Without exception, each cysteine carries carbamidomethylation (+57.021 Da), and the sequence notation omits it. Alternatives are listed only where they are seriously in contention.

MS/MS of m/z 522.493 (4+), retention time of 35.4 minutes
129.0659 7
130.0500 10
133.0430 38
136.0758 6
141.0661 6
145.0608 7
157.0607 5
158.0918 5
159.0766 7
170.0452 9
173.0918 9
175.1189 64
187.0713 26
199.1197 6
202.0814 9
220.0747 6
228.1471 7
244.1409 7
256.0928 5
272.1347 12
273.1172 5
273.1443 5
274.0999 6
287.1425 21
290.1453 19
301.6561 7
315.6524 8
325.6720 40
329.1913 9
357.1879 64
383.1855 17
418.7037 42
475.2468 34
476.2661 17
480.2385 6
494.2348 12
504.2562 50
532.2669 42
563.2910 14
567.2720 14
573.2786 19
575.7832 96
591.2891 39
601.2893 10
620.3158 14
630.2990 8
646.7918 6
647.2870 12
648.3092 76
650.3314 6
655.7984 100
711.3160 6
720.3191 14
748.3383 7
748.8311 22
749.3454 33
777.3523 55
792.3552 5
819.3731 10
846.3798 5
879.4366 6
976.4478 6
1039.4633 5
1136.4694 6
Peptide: RAEFSGECSNLADRGFDR
Probability correct: 99%
Calculated mass: 2085.9286 Da | Share of listed intensity explained: 85% | Backbone bonds with an ion: 15 of 17 | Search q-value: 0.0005 | Protein: Beta-crystallin B1 (CRYBB1, P53674) | Species: Homo sapiens | Neutral mass: 2085.943 Da | Residues whose order the peaks leave open: R1-A2, G15-F16
Assigned peaks:
immonium C(cam): 133.0430
int SG: 145.0608
y1-NH3: 158.0918
int GE-CO: 159.0766
y1: 175.1189
int GE: 187.0713
int SN: 202.0814
b2: 228.1471
y2-H2O: 272.1347
y2-NH3: 273.1172
b5-H2O²⁺: 287.1425
y2: 290.1453
b6-H2O²⁺: 315.6524
y5²⁺: 325.6720
a3: 329.1913
b3: 357.1879
y6²⁺: 383.1855
y7²⁺: 418.7037
y8²⁺: 475.2468
y4: 494.2348
b4: 504.2562
y9²⁺: 532.2669
a5: 563.2910
y10-NH3²⁺: 567.2720
b5-H2O: 573.2786
y10²⁺: 575.7832
b5: 591.2891
a6: 620.3158
b6-H2O: 630.2990
y11-H2O²⁺: 646.7918
y11-NH3²⁺: 647.2870
b6: 648.3092
y5: 650.3314
y11²⁺: 655.7984
y12-H2O²⁺: 711.3160
y12²⁺: 720.3191
y6-NH3: 748.3383
y13²⁺: 748.8311
b7: 777.3523
y7-NH3: 819.3731

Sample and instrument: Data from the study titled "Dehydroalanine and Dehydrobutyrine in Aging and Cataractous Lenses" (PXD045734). Taxonomy: Homo sapiens. The sample: material: lens fiber cells; extract: urea-insoluble fraction; lens region: outer nucleus. The protease here was trypsin. Instrument used: Q Exactive. Fragmentation used: HCD.